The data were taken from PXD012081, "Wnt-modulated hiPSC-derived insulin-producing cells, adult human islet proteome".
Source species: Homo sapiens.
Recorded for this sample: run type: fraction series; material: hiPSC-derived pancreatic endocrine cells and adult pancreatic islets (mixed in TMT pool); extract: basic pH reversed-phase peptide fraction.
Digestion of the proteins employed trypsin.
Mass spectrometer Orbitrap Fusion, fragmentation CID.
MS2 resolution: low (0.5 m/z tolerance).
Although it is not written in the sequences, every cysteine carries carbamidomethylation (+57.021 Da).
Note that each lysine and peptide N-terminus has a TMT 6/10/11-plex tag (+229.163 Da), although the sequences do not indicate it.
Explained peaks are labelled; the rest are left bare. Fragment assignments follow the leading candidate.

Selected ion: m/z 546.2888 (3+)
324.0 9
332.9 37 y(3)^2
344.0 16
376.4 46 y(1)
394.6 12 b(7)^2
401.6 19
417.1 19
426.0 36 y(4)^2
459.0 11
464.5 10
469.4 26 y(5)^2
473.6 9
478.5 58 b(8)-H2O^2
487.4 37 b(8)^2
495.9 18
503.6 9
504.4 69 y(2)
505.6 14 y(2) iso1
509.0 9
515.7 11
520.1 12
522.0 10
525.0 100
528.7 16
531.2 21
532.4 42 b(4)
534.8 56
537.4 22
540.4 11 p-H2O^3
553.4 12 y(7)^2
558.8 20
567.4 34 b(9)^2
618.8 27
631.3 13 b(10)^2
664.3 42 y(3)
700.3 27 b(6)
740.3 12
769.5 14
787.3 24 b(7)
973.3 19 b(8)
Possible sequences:
#1 SSGAPASWCQK (almost certain, 99%)
Monoisotopic mass: 1635.8445 Da; Explained intensity: 56%; Cleavages seen: 6 of 10; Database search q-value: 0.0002; Protein match: Probable ATP-dependent RNA helicase DHX40 (DHX40, Q8IX18); Protein's organism: Homo sapiens; Residues the ladder does not order: S1-A4, P5-A6